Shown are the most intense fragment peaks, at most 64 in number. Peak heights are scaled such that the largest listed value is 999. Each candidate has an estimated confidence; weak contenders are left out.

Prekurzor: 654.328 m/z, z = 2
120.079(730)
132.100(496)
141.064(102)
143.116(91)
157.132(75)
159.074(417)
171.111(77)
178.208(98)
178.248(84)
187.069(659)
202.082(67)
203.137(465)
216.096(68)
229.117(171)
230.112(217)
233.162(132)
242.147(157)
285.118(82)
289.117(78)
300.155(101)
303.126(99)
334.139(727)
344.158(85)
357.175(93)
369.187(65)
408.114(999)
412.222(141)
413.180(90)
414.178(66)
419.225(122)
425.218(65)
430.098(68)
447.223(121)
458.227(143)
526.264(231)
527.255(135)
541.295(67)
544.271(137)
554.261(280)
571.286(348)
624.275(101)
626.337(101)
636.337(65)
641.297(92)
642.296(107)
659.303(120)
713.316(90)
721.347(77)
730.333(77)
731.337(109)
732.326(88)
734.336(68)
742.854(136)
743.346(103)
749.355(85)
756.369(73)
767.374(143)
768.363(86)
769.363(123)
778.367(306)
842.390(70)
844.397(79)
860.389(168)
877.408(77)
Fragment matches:
132.10 y1 +L
203.14 y2 +A
187.07 b2 +GE
334.14 b3 +F
447.22 b4 +L
749.36 b7 +SNT
877.41 b8 +Q
300.16 y3-18
541.30 y5-18
844.40 y8-17
731.34 b7-18
732.33 b7-17
860.39 b8-17
159.07 a2
419.23 a4
721.35 a7
344.16 internal-NTQ
357.18 internal-QLD
458.23 internal-TQLD
120.08 Imm-F
Candidate peptides: {"GEFLSNTQLDAL": "confident"}
Backbone bonds with an ion: 7 of 11
Peptide ends: one end was not made by the enzyme
Order taken from the database: G1-E2, S5-T7, L9-D10

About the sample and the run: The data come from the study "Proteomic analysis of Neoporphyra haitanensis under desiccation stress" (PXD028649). The origin of the sample is Pyropia haitanensis. The study asks how the intertidal red alga Neoporphyra haitanensis responds at the protein level to desiccation and rehydration cycling. Thalli were air-dried to set relative water contents and then rehydrated. These runs compare fully hydrated thalli with thalli dried to 5% relative water content, using label-free proteomics. Recorded for this sample: material: thalli; treatment: desiccation to 5% relative water content. Cleaved with trypsin. Acquisition: HCD on Orbitrap Fusion Lumos.